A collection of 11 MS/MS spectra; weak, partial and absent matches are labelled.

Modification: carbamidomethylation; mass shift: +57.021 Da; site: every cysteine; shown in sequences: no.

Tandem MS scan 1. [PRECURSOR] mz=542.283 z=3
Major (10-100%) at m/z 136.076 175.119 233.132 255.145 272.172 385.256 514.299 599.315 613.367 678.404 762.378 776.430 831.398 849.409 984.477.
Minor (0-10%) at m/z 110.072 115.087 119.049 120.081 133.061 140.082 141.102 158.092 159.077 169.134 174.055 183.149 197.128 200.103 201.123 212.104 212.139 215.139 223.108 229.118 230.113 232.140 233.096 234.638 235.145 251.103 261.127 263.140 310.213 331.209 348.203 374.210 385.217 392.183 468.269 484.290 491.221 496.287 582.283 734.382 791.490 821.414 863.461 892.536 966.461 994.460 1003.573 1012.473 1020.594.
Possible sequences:
1. RIDVDYSYVEIPR (confidence 0.99)
Calculated monoisotopic mass: 1623.8257 Da
Explained intensity: 71%
Precursor neutral mass: 1623.827 Da
Stretches of unproven order: R1-D3
Ion assignments: 136.076 (Y immonium) | 158.092 (y1-NH3) | 175.119 (y1) | 201.123 (int ID-CO) | 223.108 (int YS-CO) | 229.118 (int ID) | 235.145 (int YV-CO) | 251.103 (int YS) | 255.145 (y2-NH3) | 263.140 (int YV) | 272.172 (y2) | 385.217 (b3) | 385.256 (y3) | 392.183 (int YVE) | 484.290 (b4) | 496.287 (y4-H2O) | 514.299 (y4) | 582.283 (b5-NH3) | 599.315 (b5) | 613.367 (y5) | 734.382 (a6) | 762.378 (b6) | 776.430 (y6) | 821.414 (a7) | 831.398 (b7-H2O) | 849.409 (b7) | 863.461 (y7) | 984.477 (a8) | 994.460 (b8-H2O) | 1012.473 (b8)

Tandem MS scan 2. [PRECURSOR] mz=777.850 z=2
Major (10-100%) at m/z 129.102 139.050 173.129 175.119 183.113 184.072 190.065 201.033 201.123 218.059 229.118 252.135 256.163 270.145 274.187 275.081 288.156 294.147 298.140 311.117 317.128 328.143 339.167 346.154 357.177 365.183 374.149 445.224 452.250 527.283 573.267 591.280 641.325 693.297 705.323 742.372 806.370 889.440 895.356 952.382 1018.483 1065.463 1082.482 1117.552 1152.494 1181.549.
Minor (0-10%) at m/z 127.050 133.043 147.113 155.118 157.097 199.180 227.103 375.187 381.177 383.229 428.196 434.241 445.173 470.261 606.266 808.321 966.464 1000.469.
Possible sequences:
1. GCGVVEFTNPEAM(+15.99)K (confidence 0.99)
Calculated monoisotopic mass: 1553.6854 Da
Explained intensity: 48%
Source protein: Myelin expression factor 2 isoform X1 (LOC118273990, A0A9R0DBK3)
Precursor neutral mass: 1553.685 Da
Stretches of unproven order: G1-C2, E6-F7, P10-E11
Ion assignments: 129.102 (y1-H2O) | 133.043 (C(cam) immonium) | 147.113 (y1) | 190.065 (a2) | 218.059 (b2) | 256.163 (int GVV) | 275.081 (b3) | 294.147 (y2) | 298.140 (int PEA) | 317.128 (int CGV) | 346.154 (a4) | 365.183 (y3) | 374.149 (b4) | 445.173 (int PEAM(+15.99)) | 527.283 (y5-CH4SO) | 573.267 (y5-H2O) | 591.280 (y5) | 641.325 (y6-CH4SO) | 705.323 (y6) | 742.372 (y7-CH4SO) | 806.370 (y7) | 889.440 (y8-CH4SO) | 1018.483 (y9-CH4SO) | 1065.463 (y9-NH3) | 1082.482 (y9) | 1117.552 (y10-CH4SO) | 1181.549 (y10)

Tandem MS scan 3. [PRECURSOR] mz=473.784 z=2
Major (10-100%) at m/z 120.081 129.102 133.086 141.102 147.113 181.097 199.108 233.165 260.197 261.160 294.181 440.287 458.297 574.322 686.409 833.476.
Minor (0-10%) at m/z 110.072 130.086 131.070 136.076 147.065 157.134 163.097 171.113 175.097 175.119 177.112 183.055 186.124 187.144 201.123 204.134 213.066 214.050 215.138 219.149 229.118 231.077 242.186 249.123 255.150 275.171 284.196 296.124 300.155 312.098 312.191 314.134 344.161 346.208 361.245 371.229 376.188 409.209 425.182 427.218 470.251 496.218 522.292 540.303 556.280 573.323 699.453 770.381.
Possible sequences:
1. LFLDPTIK (confidence 0.99)
Calculated monoisotopic mass: 945.5535 Da
Explained intensity: 67%
Precursor neutral mass: 945.553 Da
Stretches of unproven order: none
Ion assignments: 120.081 (F immonium) | 129.102 (y1-H2O) | 130.086 (y1-NH3) | 147.113 (y1) | 171.113 (int PT-CO) | 181.097 (int PT-H2O) | 187.144 (int TI-CO) | 199.108 (int PT) | 201.123 (int LD-CO) | 215.138 (int TI) | 229.118 (int LD) | 233.165 (a2) | 242.186 (y2-H2O) | 260.197 (y2) | 261.160 (b2) | 294.181 (int PTI-H2O) | 296.124 (int DPT-H2O) | 312.191 (int PTI) | 314.134 (int DPT) | 361.245 (y3) | 376.188 (int FLD) | 427.218 (int LDPT) | 440.287 (y4-H2O) | 458.297 (y4) | 573.323 (y5) | 686.409 (y6) | 833.476 (y7)

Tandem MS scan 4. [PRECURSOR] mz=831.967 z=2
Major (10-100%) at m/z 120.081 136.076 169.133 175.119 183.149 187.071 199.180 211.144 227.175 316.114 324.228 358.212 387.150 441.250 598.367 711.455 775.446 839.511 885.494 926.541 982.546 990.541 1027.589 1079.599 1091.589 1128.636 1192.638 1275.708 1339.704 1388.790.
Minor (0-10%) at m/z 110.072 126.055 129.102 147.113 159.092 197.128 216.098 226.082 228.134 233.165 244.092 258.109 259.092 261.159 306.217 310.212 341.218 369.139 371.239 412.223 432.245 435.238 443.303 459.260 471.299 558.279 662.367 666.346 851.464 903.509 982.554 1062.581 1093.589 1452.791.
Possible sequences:
1. LPLFTTSQIQVLM(+15.99)R (confidence 0.99)
Calculated monoisotopic mass: 1661.9175 Da
Explained intensity: 65%
Precursor neutral mass: 1661.919 Da
Stretches of unproven order: L1-P2, Q10-V11, L12-M13
Ion assignments: 120.081 (F immonium) | 175.119 (y1) | 183.149 (a2) | 211.144 (b2) | 306.217 (b3-H2O) | 324.228 (b3) | 341.218 (int IQV) | 358.212 (int PLF) | 371.239 (y3-CH4SO) | 435.238 (y3) | 443.303 (a4) | 459.260 (int PLFT) | 471.299 (b4) | 598.367 (y5-CH4SO) | 662.367 (y5) | 711.455 (y6-CH4SO) | 775.446 (y6) | 839.511 (y7-CH4SO) | 903.509 (y7) | 926.541 (y8-CH4SO) | 990.541 (y8) | 1027.589 (y9-CH4SO) | 1091.589 (y9) | 1128.636 (y10-CH4SO) | 1192.638 (y10) | 1275.708 (y11-CH4SO) | 1339.704 (y11) | 1388.790 (y12-CH4SO) | 1452.791 (y12)

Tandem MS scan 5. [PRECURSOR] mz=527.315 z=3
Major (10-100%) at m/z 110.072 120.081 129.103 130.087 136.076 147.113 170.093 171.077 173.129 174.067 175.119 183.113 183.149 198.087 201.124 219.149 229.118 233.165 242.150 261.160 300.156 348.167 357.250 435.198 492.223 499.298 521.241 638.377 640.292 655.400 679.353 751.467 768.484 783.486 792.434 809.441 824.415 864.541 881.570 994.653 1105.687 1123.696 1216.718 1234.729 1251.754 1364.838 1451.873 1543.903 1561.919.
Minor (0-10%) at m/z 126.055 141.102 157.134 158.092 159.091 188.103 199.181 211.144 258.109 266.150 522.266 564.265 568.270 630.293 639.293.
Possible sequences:
1. QSLQELLIRPVQR (confidence 0.99)
Calculated monoisotopic mass: 1578.9206 Da
Explained intensity: 38%
Precursor neutral mass: 1578.923 Da
Stretches of unproven order: P10-Q12
Ion assignments: 158.092 (y1-NH3) | 175.119 (y1) | 188.103 (a2) | 198.087 (b2-H2O) | 499.298 (y4) | 568.270 (b5-H2O) | 638.377 (y5-NH3) | 655.400 (y5) | 768.484 (y6) | 864.541 (y7-NH3) | 881.570 (y7) | 994.653 (y8) | 1105.687 (y9-H2O) | 1123.696 (y9) | 1234.729 (y10-NH3) | 1251.754 (y10) | 1364.838 (y11) | 1451.873 (y12)

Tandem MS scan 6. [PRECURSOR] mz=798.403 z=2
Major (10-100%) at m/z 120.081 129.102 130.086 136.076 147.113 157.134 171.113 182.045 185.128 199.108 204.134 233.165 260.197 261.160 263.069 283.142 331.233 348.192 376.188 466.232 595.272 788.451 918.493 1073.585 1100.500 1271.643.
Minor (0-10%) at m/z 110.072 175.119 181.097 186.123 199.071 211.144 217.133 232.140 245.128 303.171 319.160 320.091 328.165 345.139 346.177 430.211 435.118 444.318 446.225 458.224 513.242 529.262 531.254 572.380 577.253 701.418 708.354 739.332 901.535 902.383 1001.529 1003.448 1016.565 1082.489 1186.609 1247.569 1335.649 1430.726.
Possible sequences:
1. FLDM(+15.99)GDISEQLALK (confidence 0.99)
Calculated monoisotopic mass: 1594.7913 Da
Explained intensity: 53%
Precursor neutral mass: 1594.791 Da
Stretches of unproven order: F1-L2
Ion assignments: 120.081 (F immonium) | 129.102 (y1-H2O) | 130.086 (y1-NH3) | 147.113 (y1) | 157.134 (int LA-CO) | 185.128 (int LA) | 233.165 (a2) | 260.197 (y2) | 261.160 (b2) | 263.069 (int DM(+15.99)) | 320.091 (int DM(+15.99)G) | 331.233 (y3) | 345.139 (int SEQ) | 348.192 (a3) | 376.188 (b3) | 435.118 (int DM(+15.99)GD) | 444.318 (y4) | 458.224 (int ISEQ) | 572.380 (y5) | 701.418 (y6) | 788.451 (y7) | 901.535 (y8) | 1016.565 (y9) | 1073.585 (y10) | 1247.569 (b11-H2O) | 1271.643 (y12-CH4SO) | 1335.649 (y12) | 1430.726 (y13-H2O)

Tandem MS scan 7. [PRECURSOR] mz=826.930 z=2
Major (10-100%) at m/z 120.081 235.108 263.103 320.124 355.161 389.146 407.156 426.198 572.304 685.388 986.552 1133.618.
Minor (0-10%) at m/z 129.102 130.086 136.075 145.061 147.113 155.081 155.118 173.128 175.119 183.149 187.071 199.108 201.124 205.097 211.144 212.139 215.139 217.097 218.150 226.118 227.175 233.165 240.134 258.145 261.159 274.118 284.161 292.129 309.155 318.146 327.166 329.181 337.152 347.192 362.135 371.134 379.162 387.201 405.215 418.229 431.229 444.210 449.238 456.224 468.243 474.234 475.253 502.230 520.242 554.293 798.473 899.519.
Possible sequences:
1. DFGSIFSTLLPGAEAK (confidence 0.99)
Calculated monoisotopic mass: 1651.8457 Da
Explained intensity: 86%
Precursor neutral mass: 1651.845 Da
Stretches of unproven order: D1-F2
Ion assignments: 120.081 (F immonium) | 129.102 (y1-H2O) | 130.086 (y1-NH3) | 145.061 (int GS) | 147.113 (y1) | 155.081 (int PG) | 183.149 (int LP-CO) | 201.124 (y2-NH3) | 205.097 (int FG) | 211.144 (int LP) | 215.139 (int TL) | 218.150 (y2) | 226.118 (int PGA) | 227.175 (int LL) | 233.165 (int IF-CO) | 235.108 (a2) | 240.134 (int GSI-H2O) | 258.145 (int GSI) | 261.159 (int IF) | 263.103 (b2) | 292.129 (a3) | 320.124 (b3) | 329.181 (y3-H2O) | 347.192 (y3) | 355.161 (int PGAE) | 379.162 (a4) | 389.146 (b4-H2O) | 405.215 (int FGSI) | 407.156 (b4) | 418.229 (y4) | 426.198 (int PGAEA) | 449.238 (int IFST) | 475.253 (y5) | 502.230 (b5-H2O) | 520.242 (b5) | 554.293 (y6-H2O) | 572.304 (y6) | 685.388 (y7) | 798.473 (y8) | 899.519 (y9) | 986.552 (y10) | 1133.618 (y11)

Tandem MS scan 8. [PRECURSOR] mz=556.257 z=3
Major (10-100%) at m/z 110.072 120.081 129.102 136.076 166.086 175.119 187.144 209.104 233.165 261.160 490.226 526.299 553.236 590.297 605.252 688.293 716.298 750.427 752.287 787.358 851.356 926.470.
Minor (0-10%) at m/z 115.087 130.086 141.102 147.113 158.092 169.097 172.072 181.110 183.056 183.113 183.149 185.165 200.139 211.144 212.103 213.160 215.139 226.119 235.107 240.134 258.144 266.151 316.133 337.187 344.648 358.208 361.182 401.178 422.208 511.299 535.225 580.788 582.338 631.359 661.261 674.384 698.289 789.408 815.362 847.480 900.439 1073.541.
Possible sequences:
1. HASEAGYVFDPAM(+15.99)QK (confidence 0.99)
Calculated monoisotopic mass: 1665.7457 Da
Explained intensity: 49%
Source protein: NADH dehydrogenase [ubiquinone] 1 beta subcomplex subunit 4 (LOC118276302, A0A9R0DEY9)
Precursor neutral mass: 1665.749 Da
Stretches of unproven order: H1-A2, S3-G6, F9-D10, P11-A12, M13-Q14
Ion assignments: 110.072 (H immonium) | 120.081 (F immonium) | 129.102 (y1-H2O) | 130.086 (y1-NH3) | 136.076 (Y immonium) | 141.102 (int PA-CO) | 147.113 (y1) | 169.097 (int PA) | 181.110 (a2) | 209.104 (b2) | 258.144 (y2-NH3) | 316.133 (int PAM(+15.99)) | 344.648 (y6-NH3^2) | 358.208 (y3-CH4SO) | 422.208 (y3) | 526.299 (y5-CH4SO) | 535.225 (b6-H2O) | 553.236 (b6) | 590.297 (y5) | 688.293 (y6-NH3) | 698.289 (b7-H2O) | 716.298 (b7) | 815.362 (b8)

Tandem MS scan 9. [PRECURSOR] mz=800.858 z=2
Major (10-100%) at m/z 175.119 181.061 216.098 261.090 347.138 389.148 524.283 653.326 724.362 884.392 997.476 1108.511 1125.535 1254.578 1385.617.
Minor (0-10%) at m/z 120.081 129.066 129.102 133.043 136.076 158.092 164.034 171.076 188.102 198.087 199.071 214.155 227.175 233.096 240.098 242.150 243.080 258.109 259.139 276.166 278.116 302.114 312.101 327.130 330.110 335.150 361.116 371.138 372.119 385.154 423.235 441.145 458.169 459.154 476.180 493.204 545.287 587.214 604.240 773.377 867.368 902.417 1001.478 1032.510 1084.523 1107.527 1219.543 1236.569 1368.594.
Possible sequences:
1. SQMEQICAETFTR (confidence 0.99)
Calculated monoisotopic mass: 1599.7021 Da
Explained intensity: 89%
Precursor neutral mass: 1599.701 Da
Stretches of unproven order: S1-Q2
Ion assignments: 120.081 (F immonium) | 133.043 (C(cam) immonium) | 158.092 (y1-NH3) | 175.119 (y1) | 188.102 (a2) | 198.087 (b2-H2O) | 199.071 (b2-NH3) | 214.155 (int QI-CO) | 216.098 (b2) | 233.096 (int ME-CO) | 240.098 (int EQ-H2O) | 242.150 (int QI) | 243.080 (int ME-H2O) | 258.109 (int EQ) | 259.139 (y2-NH3) | 261.090 (int ME) | 276.166 (y2) | 330.110 (b3-NH3) | 347.138 (b3) | 361.116 (int CAE) | 371.138 (int QME-H2O) | 389.148 (int QME) | 423.235 (y3) | 458.169 (b4-H2O) | 459.154 (b4-NH3) | 476.180 (b4) | 524.283 (y4) | 587.214 (b5-NH3) | 604.240 (b5) | 653.326 (y5) | 724.362 (y6) | 867.368 (y7-NH3) | 884.392 (y7) | 997.476 (y8) | 1107.527 (y9-H2O) | 1108.511 (y9-NH3) | 1125.535 (y9) | 1236.569 (y10-H2O) | 1254.578 (y10) | 1368.594 (y11-NH3) | 1385.617 (y11)

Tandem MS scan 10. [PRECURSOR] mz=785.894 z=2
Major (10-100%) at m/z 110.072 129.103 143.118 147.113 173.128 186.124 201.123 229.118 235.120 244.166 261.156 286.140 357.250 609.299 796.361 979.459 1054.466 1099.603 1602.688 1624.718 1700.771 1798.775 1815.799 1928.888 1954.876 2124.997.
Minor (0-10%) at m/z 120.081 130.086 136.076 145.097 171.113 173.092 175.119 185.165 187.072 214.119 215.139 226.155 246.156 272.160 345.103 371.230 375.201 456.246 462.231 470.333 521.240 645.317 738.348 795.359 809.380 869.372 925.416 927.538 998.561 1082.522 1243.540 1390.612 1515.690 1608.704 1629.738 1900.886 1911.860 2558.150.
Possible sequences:
1. VLEFTEEAYGASVR (confidence 0.60)
2. other (confidence 0.40)
Precursor neutral mass: 1569.773 Da
Ion assignments: 120.081 (F immonium) | 136.076 (Y immonium) | 175.119 (y1) | 185.165 (a2) | 1082.522 (b9)

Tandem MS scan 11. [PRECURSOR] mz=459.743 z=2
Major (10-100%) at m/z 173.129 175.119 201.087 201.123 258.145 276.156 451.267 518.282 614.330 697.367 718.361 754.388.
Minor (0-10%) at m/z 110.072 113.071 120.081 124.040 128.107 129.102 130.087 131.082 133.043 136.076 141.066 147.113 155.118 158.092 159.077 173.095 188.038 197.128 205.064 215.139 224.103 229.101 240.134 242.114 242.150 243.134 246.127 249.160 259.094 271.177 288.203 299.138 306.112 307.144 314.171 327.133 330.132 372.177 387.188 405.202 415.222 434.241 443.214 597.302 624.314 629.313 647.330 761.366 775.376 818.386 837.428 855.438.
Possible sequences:
1. SIAELEEK (confidence 0.99)
Calculated monoisotopic mass: 917.4706 Da
Explained intensity: 52%
Precursor neutral mass: 917.471 Da
Stretches of unproven order: S1-I2
Ion assignments: 129.102 (y1-H2O) | 130.087 (y1-NH3) | 147.113 (y1) | 173.129 (a2) | 201.087 (int AE) | 201.123 (b2) | 215.139 (int EL-CO) | 243.134 (int EL) | 258.145 (y2-H2O) | 259.094 (int EE) | 276.156 (y2) | 314.171 (int IAE) | 372.177 (int ELE) | 387.188 (y3-H2O) | 405.202 (y3) | 443.214 (int AELE) | 518.282 (y4) | 629.313 (y5-H2O) | 647.330 (y5) | 718.361 (y6)

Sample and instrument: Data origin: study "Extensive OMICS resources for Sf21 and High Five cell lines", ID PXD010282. The study's record names Spodoptera frugiperda and Trichoplusia ni. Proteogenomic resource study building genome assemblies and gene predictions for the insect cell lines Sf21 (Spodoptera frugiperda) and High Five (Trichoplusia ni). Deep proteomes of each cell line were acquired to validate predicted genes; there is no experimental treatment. Enzymatic digestion was performed using trypsin. Where isotope peaks gave a fragment's charge, it was converted to its singly charged m/z.